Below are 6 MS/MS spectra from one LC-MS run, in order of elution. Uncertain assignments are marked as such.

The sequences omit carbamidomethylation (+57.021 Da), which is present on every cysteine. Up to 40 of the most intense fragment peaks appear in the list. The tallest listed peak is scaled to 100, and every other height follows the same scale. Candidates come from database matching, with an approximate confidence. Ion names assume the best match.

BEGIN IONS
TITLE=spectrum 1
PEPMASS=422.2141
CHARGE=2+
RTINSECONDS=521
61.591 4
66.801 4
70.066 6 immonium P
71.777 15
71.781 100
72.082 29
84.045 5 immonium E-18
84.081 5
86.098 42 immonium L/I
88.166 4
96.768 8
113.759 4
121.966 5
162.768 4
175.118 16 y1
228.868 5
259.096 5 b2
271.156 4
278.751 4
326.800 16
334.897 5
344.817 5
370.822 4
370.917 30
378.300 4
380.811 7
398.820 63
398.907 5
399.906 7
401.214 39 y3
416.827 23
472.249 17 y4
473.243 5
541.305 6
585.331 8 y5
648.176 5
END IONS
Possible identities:
* EELAEPR, probable

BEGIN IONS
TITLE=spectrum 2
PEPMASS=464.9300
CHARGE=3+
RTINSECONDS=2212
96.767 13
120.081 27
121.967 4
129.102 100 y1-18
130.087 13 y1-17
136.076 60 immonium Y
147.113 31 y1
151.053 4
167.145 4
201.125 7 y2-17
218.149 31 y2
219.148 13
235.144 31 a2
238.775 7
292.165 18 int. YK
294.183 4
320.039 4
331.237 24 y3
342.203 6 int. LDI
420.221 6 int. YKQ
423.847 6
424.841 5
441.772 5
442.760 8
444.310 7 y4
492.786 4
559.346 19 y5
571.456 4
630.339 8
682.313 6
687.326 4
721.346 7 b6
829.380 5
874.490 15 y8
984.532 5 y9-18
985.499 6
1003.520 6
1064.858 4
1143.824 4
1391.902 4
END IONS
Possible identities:
* VYKQSDLDILAK, confident

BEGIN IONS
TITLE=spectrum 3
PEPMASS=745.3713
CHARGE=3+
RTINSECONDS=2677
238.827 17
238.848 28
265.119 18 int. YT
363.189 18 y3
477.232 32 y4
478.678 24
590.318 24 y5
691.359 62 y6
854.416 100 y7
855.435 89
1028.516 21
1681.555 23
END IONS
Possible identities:
* QFYKLQTEGDGIYTLNSEK, probable

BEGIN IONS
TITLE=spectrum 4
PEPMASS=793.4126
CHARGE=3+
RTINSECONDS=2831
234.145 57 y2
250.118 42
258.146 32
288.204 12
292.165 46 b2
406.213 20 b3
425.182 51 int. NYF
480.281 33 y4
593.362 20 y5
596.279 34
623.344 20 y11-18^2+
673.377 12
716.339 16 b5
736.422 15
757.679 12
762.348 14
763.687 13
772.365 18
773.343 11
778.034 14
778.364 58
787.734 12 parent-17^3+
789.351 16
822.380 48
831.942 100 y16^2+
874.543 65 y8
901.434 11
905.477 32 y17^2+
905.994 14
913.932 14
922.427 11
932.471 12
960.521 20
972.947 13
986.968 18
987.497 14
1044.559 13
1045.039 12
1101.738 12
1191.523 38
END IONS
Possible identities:
* YKNYFPTSGGCTKPAIIFVSK, probable

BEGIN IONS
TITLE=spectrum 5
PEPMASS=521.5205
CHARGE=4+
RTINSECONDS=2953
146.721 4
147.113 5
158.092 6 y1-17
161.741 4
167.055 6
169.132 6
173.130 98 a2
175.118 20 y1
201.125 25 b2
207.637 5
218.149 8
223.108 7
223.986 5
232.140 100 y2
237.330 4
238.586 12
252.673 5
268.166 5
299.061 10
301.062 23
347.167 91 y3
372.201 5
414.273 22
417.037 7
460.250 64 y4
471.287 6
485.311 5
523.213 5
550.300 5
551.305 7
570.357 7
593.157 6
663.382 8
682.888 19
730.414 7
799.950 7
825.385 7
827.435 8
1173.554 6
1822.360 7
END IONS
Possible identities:
* SLTDKTEKELLDSYIDGR, probable

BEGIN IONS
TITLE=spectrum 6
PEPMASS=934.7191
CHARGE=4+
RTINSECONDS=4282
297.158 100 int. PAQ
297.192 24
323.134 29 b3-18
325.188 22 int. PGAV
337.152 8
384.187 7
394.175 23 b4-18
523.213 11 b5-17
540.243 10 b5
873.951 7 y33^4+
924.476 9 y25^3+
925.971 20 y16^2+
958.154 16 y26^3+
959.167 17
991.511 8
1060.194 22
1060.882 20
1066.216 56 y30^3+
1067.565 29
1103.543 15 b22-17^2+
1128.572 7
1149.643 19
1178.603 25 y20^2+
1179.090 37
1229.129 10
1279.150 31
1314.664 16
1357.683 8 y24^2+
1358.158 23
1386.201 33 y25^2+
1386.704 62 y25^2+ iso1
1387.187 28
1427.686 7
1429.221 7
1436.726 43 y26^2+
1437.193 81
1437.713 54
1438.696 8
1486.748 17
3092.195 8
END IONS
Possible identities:
* ENPAQPGAVTGSATVTAFWHSLLGCCQLPSRPGIR, possible

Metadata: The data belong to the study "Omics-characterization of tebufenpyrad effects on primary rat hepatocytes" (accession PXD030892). Sample from Rattus norvegicus. Cells lysed in IP lysis buffer; media proteins acetone-precipitated; urea denaturation, TCEP reduction, iodoacetamide alkylation, trypsin digestion, C18 tip desalting; LC-MS/MS on Q Exactive. Recorded for this sample: treatment: vehicle (DMSO); dose: 0 µM (1% DMSO); time: 24 h. The proteins were cleaved with trypsin. For these measurements the instrument was Q Exactive.